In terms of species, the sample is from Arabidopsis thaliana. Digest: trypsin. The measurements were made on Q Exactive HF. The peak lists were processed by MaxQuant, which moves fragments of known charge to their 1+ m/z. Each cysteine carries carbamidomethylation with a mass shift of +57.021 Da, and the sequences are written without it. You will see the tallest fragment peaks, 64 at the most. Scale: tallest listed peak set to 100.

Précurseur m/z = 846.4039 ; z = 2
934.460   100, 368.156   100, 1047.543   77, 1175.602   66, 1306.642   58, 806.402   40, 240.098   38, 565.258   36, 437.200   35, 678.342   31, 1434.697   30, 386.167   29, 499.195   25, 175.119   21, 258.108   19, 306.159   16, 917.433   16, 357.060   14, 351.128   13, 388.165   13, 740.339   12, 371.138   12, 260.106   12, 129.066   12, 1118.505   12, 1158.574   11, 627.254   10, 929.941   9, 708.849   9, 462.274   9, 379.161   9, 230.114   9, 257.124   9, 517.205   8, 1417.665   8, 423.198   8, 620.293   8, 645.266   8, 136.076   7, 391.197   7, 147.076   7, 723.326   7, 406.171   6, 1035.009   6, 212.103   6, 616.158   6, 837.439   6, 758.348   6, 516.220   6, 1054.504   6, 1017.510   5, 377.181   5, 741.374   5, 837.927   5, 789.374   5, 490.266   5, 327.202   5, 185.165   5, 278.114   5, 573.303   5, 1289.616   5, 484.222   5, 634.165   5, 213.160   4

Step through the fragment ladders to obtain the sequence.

Charge 2+ and m/z 846.4039 put the neutral mass of the precursor at 1690.793 Da.

y series, C-terminal end first, starting from the mass of water plus a proton (19.018):
y1 175.119: +156.101 = R
y2 306.159: +131.040 = M
y3 437.200: +131.041 = M
y4 565.258: +128.058 = Q
y5 678.342: +113.084 = L/I
y6 806.402: +128.060 = Q
y7 934.460: +128.058 = Q
y8 1047.543: +113.083 = L/I
y9 1175.602: +128.059 = Q
y10 1306.642: +131.040 = M
y11 1434.697: +128.055 = Q
The last y ion falls 257.10 short of MH+, which corresponds to a gap (could be A + W, or E + Q, in either order)

The b series is read from the N-terminus and starts from a proton (1.007):
b2 258.108: +257.101 = a gap (could be A + W, or C(+57.02) + P, or E + Q, in either order)
b3 386.167: +128.059 = Q
b4 517.205: +131.038 = M
b5 645.266: +128.061 = Q
b6 758.348: +113.082 = L/I

What the steps support is {257.101}QMQLQQLQMMR; they leave the rest open. Mass does not tell L from I, so L stands for either.

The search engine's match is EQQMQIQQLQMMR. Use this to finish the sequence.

Gap 257.101 -> EQ (257.101)
The whole peptide comes to 1690.795 Da, against 1690.793 measured.

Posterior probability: 99%
Assigned peaks:
* 175.12 = y1
* 306.16 = y2
* 437.20 = y3
* 565.26 = y4
* 678.34 = y5
* 806.40 = y6
* 934.46 = y7
* 1047.54 = y8
* 1175.60 = y9
* 1306.64 = y10
* 1434.70 = y11
* 258.11 = b2
* 386.17 = b3
* 517.21 = b4
* 645.27 = b5
* 758.35 = b6
* 789.37 = y6-NH3
* 917.43 = y7-NH3
* 1158.57 = y9-NH3
* 1289.62 = y10-NH3
* 1417.67 = y11-NH3
* 240.10 = b2-H2O
* 368.16 = b3-H2O
* 499.20 = b4-H2O
* 627.25 = b5-H2O
* 740.34 = b6-H2O
* 230.11 = a2
* 257.12 = internal QQ
* 260.11 = internal QM
* 388.17 = internal QQM
* 516.22 = internal QQMQ